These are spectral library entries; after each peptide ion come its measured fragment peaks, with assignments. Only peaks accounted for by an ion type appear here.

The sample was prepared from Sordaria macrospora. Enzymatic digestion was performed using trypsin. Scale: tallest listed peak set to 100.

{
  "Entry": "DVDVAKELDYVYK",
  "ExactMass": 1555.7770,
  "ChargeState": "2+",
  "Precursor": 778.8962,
  "mass_to_charge": [129.102, 130.086, 136.076, 147.113, 187.108, 200.139, 215.102, 292.164, 310.175, 330.128, 401.203, 409.243, 429.198, 500.235, 529.280, 564.802, 572.308, 614.330, 671.845, 687.338, 757.373, 800.417, 870.441, 911.453, 929.460, 985.479, 1057.550, 1128.588, 1148.539, 1227.664, 1247.621, 1342.681],
  "I": [40, 14, 50, 33, 62, 9, 43, 12, 75, 100, 8, 9, 24, 12, 7, 9, 38, 10, 12, 13, 12, 21, 9, 11, 45, 34, 50, 68, 17, 11, 18, 19],
  "annotation": ["y1-H2O", "y1-NH3", "Y immonium", "y1", "a2", "int(AK)", "b2", "y2-H2O", "y2", "b3", "a4", "y3", "b4", "b5", "y8 2+", "y9 2+", "y4", "y10 2+", "y11 2+", "y5", "b7", "y6", "b8", "y7-H2O", "y7", "b9", "y8", "y9", "b10", "y10", "b11", "y11"]
}
Confidence: 0.99

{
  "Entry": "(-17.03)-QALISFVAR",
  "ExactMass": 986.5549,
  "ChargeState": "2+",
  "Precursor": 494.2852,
  "mass_to_charge": [72.081, 86.097, 120.080, 173.129, 175.119, 183.077, 183.113, 199.180, 201.123, 227.176, 229.130, 235.107, 246.156, 268.165, 296.161, 328.199, 334.177, 345.224, 381.249, 409.246, 478.266, 492.293, 496.278, 561.313, 562.297, 579.325, 692.409],
  "I": [1, 87, 2, 1, 9, 1, 1, 7, 4, 1, 4, 3, 7, 4, 7, 2, 3, 8, 8, 3, 2, 19, 2, 2, 1, 100, 12],
  "annotation": ["V immonium", "L/I immonium", "F immonium", "int(IS-CO)", "y1", "b2", "int(IS-H2O)", "int(LI-CO)", "int(IS)", "int(LI)", "y2-NH3", "int(SF)", "y2", "a3", "b3", "y3-NH3", "int(SFV)", "y3", "a4", "b4", "b5-H2O", "y4", "b5", "y5-H2O", "y5-NH3", "y5", "y6"]
}
Confidence: 0.99

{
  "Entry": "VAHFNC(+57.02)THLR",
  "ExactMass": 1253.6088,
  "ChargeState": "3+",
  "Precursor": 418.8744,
  "mass_to_charge": [110.071, 120.081, 171.112, 175.119, 181.108, 209.103, 257.139, 285.133, 288.203, 308.171, 362.175, 385.855, 425.260, 474.227, 526.305, 534.240, 542.758, 686.333, 800.386, 947.452, 1066.502],
  "I": [100, 30, 8, 22, 9, 23, 11, 15, 21, 8, 52, 11, 40, 18, 18, 10, 19, 22, 40, 40, 16],
  "annotation": ["H immonium", "F immonium", "b2", "y1", "int(AH-CO)", "int(AH)", "int(HF-CO)", "int(HF)", "y2", "b3", "y8 3+", "y9 3+", "y3", "y7 2+", "y4", "y8-NH3 2+", "y8 2+", "y5", "y6", "y7", "y8-H2O"]
}
Confidence: 0.90